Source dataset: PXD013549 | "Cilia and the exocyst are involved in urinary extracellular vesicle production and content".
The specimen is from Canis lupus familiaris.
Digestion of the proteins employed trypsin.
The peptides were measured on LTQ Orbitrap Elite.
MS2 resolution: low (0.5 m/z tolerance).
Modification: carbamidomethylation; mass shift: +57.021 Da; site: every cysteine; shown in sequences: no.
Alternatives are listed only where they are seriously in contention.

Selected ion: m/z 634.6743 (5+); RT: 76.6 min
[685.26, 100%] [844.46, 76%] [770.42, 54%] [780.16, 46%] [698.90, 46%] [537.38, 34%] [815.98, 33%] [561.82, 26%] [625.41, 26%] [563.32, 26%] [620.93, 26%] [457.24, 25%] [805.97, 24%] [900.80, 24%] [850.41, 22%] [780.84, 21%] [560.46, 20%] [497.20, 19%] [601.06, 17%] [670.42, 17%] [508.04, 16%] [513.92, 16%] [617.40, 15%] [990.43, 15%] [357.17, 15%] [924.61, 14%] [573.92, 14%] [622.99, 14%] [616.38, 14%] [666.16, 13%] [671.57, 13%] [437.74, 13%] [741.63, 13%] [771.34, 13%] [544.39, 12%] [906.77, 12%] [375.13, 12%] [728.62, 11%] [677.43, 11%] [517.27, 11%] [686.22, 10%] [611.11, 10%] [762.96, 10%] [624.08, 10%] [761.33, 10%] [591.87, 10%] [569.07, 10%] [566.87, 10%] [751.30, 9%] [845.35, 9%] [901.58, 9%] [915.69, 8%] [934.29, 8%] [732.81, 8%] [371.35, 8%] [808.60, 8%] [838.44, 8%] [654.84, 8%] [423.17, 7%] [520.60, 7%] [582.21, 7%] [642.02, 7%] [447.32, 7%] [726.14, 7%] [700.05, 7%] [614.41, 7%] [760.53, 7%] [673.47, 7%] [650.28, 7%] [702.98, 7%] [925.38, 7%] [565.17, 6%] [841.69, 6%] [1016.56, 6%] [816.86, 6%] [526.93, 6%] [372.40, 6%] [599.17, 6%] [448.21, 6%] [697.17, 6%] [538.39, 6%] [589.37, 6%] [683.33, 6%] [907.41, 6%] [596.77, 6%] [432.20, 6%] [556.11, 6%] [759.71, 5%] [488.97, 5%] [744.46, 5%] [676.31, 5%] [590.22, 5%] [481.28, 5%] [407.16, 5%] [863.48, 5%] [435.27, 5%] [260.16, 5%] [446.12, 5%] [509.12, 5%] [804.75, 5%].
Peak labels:
m/z 423.17: y3+ +FTR
m/z 560.46: y4+ +H
m/z 685.26: y11++
m/z 770.42: y13++ +GL
m/z 805.97: y14++ +A
m/z 670.42: b11++
m/z 698.90: b12++ +G
m/z 780.16: b13++ +Y
m/z 815.98: b14++ +A
m/z 844.46: b15++ +G
Proposed peptides:
1. AHSVEECRCPIGYAGLSCESCDAHFTR | 99%
PTMs: only the fixed ones
Formula: C129H197N41O45S4
Error: +2.6 ppm
Share of listed intensity explained: 31%
Backbone bonds with an ion: 8 of 26
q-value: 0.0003